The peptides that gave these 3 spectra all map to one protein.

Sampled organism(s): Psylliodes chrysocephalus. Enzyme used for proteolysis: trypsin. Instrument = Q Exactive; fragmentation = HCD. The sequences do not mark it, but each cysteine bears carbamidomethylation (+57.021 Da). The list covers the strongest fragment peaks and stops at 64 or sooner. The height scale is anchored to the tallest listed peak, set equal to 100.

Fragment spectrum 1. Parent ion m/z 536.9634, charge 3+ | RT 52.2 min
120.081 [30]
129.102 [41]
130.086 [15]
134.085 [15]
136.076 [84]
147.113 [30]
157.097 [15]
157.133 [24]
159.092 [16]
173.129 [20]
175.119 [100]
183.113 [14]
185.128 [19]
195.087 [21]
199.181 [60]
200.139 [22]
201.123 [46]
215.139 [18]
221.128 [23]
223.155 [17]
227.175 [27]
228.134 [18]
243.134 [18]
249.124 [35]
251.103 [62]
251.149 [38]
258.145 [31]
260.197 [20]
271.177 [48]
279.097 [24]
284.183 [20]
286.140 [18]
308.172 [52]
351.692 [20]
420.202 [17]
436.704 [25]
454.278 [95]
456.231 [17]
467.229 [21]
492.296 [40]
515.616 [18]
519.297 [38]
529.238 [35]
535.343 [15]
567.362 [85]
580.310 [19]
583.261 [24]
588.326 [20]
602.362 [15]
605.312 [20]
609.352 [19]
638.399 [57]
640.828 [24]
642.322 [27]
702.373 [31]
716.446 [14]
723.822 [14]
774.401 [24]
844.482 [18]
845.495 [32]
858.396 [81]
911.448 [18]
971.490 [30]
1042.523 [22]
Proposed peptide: DYIHITDLAIGHLK
Confidence: 99%
Close rivals: nothing close
Matched peaks: 129.102 [y1-H2O], 130.086 [y1-NH3], 136.076 [Imm-Y], 147.113 [y1], 251.103 [a2], 260.197 [y2], 279.097 [b2], 284.183 [y5²⁺], 308.172 [internal-IGH], 454.278 [y4], 529.238 [b4], 567.362 [y5], 609.352 [y11²⁺], 638.399 [y6], 642.322 [b5], 858.396 [b7], 971.490 [b8], 1042.523 [b9]

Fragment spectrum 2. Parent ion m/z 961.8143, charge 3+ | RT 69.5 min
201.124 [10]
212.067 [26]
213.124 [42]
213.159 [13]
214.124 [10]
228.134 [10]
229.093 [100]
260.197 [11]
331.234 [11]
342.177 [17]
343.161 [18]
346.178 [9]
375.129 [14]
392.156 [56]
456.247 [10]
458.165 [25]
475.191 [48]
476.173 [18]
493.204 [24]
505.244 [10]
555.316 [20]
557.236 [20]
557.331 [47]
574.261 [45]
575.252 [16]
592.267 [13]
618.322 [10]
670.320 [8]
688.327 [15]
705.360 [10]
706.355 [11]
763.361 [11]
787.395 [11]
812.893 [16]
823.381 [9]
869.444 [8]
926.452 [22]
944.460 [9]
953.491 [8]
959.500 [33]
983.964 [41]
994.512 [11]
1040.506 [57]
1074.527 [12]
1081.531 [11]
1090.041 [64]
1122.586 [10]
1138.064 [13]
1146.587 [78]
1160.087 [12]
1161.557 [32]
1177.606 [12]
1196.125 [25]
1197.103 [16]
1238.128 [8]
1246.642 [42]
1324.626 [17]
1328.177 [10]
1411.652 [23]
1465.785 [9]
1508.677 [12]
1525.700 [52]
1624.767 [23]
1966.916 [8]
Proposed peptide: NNYTVIVLDNLVNSYSDGGCKPEALK
Confidence: 99%
Close rivals: nothing close
Matched peaks: 201.124 [internal-TV], 212.067 [b2-NH3], 213.159 [internal-VI], 228.134 [internal-NL], 229.093 [b2], 260.197 [y2], 331.234 [y3], 343.161 [internal-LDN], 375.129 [b3-NH3], 392.156 [b3], 456.247 [internal-LDNL], 475.191 [b4-H2O], 476.173 [b4-NH3], 493.204 [b4], 557.331 [y5], 574.261 [b5-H2O], 575.252 [b5-NH3], 592.267 [b5], 688.327 [b6-NH3], 705.360 [b6], 763.361 [y14²⁺], 787.395 [b7-NH3], 812.893 [y15²⁺], 926.452 [y17²⁺], 959.500 [y9], 983.964 [y18²⁺], 1040.506 [y19²⁺], 1074.527 [y10], 1081.531 [y20-NH3²⁺], 1090.041 [y20²⁺], 1138.064 [y21-NH3²⁺], 1146.587 [b10], 1161.557 [y11], 1196.125 [y22²⁺], 1238.128 [y23-NH3²⁺], 1246.642 [y23²⁺], 1324.626 [y12], 1328.177 [y24²⁺], 1411.652 [y13], 1508.677 [y14-NH3], 1525.700 [y14], 1624.767 [y15], 1966.916 [y18]

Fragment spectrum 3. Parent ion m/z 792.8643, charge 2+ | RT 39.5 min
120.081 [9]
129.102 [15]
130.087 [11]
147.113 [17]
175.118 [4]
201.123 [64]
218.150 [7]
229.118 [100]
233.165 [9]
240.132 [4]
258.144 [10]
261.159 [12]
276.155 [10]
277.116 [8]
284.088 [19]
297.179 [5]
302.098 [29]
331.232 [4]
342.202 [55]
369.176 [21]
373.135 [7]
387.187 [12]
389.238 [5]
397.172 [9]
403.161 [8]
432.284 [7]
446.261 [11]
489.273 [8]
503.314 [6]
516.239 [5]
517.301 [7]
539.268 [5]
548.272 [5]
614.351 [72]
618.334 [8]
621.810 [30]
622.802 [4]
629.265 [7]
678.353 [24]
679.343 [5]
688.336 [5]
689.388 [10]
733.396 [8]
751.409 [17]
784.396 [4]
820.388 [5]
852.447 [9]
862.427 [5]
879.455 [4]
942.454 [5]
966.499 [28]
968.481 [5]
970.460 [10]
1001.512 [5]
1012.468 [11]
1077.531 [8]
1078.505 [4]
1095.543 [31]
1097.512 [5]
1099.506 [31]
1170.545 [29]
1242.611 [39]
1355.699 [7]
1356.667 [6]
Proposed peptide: EGDIASCYADATLAK
Confidence: 99%
Close rivals: nothing close
Matched peaks: 129.102 [y1-H2O], 130.087 [y1-NH3], 147.113 [y1], 201.123 [y2-NH3], 218.150 [y2], 284.088 [b3-H2O], 302.098 [b3], 331.232 [y3], 387.187 [internal-DIAS], 397.172 [b4-H2O], 432.284 [y4], 503.314 [y5], 618.334 [y6], 689.388 [y7], 852.447 [y8], 1012.468 [y9], 1099.506 [y10], 1170.545 [y11]

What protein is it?
UDP-glucose 4-epimerase (PSYICH_LOCUS11013, A0A9P0D273).

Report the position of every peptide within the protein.
NNYTVIVLDNLVNSYSDGGCKPEALK (61-86), DYIHITDLAIGHLK (277-290), EGDIASCYADATLAK (340-354).

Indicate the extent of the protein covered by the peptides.
14% of the protein: 55 of 387 residues.